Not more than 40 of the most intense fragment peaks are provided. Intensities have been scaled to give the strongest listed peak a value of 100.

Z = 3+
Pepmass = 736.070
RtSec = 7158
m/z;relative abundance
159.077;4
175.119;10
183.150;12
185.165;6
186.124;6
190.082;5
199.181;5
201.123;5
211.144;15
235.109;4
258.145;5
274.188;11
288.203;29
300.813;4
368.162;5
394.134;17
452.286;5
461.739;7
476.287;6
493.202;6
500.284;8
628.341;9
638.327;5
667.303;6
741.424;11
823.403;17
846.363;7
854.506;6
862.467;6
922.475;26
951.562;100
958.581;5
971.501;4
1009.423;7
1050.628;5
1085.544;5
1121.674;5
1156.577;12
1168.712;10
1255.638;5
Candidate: TQHSLAGQVYAVPLIQPDLR
Certainty: 99%
PTMs: none
Formula: C99H160N28O29
Matched intensity: 72%
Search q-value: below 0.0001
Measured neutral mass: 2205.188 Da
Peak identities:
- 951.562: y8
- 288.203: y2
- 922.475: b9
- 823.403: b8
- 211.144: int(PL)
- 1156.577: b11
- 183.150: int(PL-CO)
- 741.424: y6
- 175.119: y1
- 628.341: y5
- 500.284: y4
- 461.739: b9^2
- 854.506: y7
- 476.287: y8^2
- 1121.674: y10
- 1085.544: b10
- 638.327: b6
- 201.123: int(SL)
- 1255.638: b12
- 1050.628: y9
- 452.286: int(PLIQ)
- 235.109: int(YA)

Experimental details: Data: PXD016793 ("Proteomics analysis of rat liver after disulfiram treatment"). The sample under study is from Rattus norvegicus. Recorded for this sample: strain: Sprague-Dawley; material: liver; treatment: disulfiram; dose: 100 mg/kg body weight; medium: standard diet; time: 12 weeks. Peptides were generated by digestion with trypsin. Instrument and fragmentation method: Q Exactive, HCD.